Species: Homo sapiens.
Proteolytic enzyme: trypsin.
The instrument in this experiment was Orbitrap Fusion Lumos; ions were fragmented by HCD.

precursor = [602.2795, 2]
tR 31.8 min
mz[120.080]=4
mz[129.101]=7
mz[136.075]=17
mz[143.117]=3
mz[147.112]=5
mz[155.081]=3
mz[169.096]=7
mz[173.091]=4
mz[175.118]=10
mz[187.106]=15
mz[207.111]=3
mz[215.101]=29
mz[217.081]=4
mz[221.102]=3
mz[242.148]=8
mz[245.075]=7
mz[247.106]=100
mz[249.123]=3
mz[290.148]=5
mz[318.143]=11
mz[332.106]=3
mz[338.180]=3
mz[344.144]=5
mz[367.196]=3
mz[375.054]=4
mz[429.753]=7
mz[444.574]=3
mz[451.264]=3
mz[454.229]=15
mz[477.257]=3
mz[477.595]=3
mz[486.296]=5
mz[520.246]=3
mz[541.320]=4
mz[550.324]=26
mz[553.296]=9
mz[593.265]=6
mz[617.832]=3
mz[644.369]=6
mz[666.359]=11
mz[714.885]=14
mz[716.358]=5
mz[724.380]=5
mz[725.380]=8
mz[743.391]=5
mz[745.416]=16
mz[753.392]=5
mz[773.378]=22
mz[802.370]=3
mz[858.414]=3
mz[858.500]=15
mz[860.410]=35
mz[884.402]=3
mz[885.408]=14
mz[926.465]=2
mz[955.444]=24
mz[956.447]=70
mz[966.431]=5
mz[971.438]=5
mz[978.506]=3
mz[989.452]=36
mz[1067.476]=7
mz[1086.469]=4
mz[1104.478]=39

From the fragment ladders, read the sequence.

A neutral mass of 1202.544 Da follows from the precursor at m/z 602.2795 with charge 2+.

y series, C-terminal residue first, counted from water plus a proton (19.018):
y1 147.112: +128.094 = K
y3 367.196: +220.084 = possibly G + Y
y4 454.229: +87.033 = S
y5 553.296: +99.067 = V
y6 716.358: +163.062 = Y
y7 773.378: +57.020 = G
y8 860.410: +87.032 = S
y9 989.452: +129.042 = E
y10 1104.478: +115.026 = D
Step from the final y ion to the whole peptide (MH+): 99.07 = V

Reading the b ions from the N-terminus, with a proton (1.007) as the start:
b2 215.101: +214.094 = possibly D + V
b3 344.144: +129.043 = E

These singly charged ions give only part of the sequence: VDESGYVS[220.084]K.

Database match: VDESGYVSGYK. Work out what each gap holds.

220.084 = GY (calculated 220.085)
The whole peptide comes to 1202.546 Da, against 1202.544 measured.

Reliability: near certain
Peaks accounted for: 129.10 -> y1-H2O, 136.08 -> imm(Y), 147.11 -> y1, 187.11 -> a2, 215.10 -> b2, 332.11 -> internal-DES, 344.14 -> b3, 367.20 -> y3, 454.23 -> y4, 553.30 -> y5, 716.36 -> y6, 773.38 -> y7, 860.41 -> y8, 971.44 -> y9-H2O, 989.45 -> y9, 1086.47 -> y10-H2O, 1104.48 -> y10